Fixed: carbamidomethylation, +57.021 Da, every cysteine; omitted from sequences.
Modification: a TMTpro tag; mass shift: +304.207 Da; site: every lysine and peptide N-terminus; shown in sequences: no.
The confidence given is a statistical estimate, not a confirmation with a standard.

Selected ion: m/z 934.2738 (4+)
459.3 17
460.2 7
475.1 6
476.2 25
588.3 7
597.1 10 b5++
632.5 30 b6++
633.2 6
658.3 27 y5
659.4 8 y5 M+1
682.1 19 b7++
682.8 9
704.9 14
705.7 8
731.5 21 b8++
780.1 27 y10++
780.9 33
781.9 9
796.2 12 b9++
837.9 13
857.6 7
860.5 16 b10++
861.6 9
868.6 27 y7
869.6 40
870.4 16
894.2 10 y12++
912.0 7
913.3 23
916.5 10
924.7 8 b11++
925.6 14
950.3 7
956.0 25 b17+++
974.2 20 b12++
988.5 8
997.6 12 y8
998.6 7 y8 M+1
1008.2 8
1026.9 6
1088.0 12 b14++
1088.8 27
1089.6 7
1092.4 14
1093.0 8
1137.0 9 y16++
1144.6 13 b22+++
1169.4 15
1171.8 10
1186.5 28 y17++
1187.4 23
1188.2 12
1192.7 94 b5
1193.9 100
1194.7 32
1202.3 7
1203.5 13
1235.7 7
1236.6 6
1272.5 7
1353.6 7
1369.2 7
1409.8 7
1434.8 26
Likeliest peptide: KEPTQAVVEEQVLDKEEPLPEEQR via the M+1 peak
Probability correct: 35%
Runners-up: KEPTQAVVEEQVLDKEEPLPEEQ(+0.98)R, probability 30%; KEPTQAVVEEQ(+0.98)VLDKEEPLPEEQR, probability 15%; something unlisted, probability 20%

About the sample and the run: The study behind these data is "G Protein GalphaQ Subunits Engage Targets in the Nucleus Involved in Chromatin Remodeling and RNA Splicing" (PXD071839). The sample was sourced from Homo sapiens. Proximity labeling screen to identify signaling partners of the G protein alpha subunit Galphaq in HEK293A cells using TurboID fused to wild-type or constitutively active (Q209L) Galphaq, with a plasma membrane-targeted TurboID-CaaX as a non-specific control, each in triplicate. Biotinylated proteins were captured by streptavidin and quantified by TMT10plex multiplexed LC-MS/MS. For digestion, trypsin was used. Fragment spectra were generated by CID and measured on Orbitrap Fusion. Fragment tolerance: 0.5 m/z.